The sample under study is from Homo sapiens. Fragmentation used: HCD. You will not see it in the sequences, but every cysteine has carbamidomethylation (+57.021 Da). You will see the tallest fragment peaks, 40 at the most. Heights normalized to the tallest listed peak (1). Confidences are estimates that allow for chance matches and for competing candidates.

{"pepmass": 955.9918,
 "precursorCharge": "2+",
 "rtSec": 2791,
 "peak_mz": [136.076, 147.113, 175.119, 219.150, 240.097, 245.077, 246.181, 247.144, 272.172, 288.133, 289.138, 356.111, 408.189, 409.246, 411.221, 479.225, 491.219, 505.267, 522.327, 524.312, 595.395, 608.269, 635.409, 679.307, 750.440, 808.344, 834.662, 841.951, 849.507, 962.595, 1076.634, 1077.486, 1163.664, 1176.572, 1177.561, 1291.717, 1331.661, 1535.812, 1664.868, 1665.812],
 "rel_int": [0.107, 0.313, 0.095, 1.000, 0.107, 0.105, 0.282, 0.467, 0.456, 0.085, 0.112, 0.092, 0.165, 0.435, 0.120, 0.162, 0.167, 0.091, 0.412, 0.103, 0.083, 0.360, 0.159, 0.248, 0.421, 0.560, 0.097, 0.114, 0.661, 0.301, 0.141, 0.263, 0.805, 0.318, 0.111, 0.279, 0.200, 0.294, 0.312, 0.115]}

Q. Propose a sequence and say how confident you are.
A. VFEDEQSNIVDILYVK
Confidence in the match: near certain

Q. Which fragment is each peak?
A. imm(Y) at 136.076, y1 at 147.113, a2 at 219.150, ED internal at 245.077, y2 at 246.181, b2 at 247.144, y3 at 409.246, b4 at 491.219, DILY internal at 505.267, y4 at 522.327, y5 at 635.409, y6 at 750.440, y7 at 849.507, y8 at 962.595, y9 at 1076.634, y10 at 1163.664, y11 at 1291.717, y13 at 1535.812, y14 at 1664.868, b14 at 1665.812